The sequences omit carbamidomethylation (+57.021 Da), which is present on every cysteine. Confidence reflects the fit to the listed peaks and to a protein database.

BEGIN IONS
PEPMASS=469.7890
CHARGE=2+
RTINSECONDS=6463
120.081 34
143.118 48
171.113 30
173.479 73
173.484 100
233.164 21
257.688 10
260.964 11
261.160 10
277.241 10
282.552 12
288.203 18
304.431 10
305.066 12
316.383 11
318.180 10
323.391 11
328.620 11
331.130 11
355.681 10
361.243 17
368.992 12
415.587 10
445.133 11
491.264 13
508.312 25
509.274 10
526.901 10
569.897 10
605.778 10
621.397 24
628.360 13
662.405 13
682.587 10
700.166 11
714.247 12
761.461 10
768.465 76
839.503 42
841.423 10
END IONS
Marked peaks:
y3 361.243
y4 508.312
y5 621.397
y6 768.465
y7 839.503
b2 171.113
b3 318.180
a2 143.118
internal FLFT 509.274
imm F 120.081
Peptide: VAFLFTIK, confident
Mods: none
Chemical formula: C48H75N9O10
Calculated mass: 937.5637 Da
Intensity explained: 39%
Cleavages seen: 5 of 7
Order not shown by the fragments: T6-K8

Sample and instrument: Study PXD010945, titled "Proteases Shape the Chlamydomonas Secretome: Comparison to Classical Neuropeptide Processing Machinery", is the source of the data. The sample was sourced from Chlamydomonas reinhardtii. Protease used: trypsin. For these measurements the instrument was Orbitrap Fusion and fragmentation was done by HCD.